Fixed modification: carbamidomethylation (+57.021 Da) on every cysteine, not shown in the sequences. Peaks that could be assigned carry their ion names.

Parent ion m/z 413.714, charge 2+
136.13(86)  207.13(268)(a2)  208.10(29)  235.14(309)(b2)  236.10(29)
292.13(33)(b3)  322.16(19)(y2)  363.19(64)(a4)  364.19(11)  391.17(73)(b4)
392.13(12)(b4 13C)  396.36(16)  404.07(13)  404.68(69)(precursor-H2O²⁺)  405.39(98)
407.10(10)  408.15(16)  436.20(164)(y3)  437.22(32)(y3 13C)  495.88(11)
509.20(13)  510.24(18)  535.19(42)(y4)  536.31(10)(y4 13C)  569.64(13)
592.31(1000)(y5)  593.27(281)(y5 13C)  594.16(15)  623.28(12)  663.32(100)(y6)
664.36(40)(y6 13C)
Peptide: YAGVNFR
Probability: 99%
PTMs: none
Molecular formula: C38H55N11O10
Calculated monoisotopic mass: 825.4133 Da
Share of listed intensity explained: 87%
Bonds covered: 5 of 6
Species: Ceratopteris richardii
Order not fixed by the main ion series: F6-R7

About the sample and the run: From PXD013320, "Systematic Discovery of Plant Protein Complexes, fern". The sample derives from Ceratopteris richardii. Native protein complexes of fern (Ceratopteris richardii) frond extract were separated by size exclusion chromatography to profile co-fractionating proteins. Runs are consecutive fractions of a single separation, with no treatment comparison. The sample: run type: fraction series; material: frond extract; extract: native extract, size exclusion chromatography. Protein cleavage by trypsin. The mass spectrometer was Orbitrap Fusion. Fragment masses are of low resolution, good to about 0.5 m/z.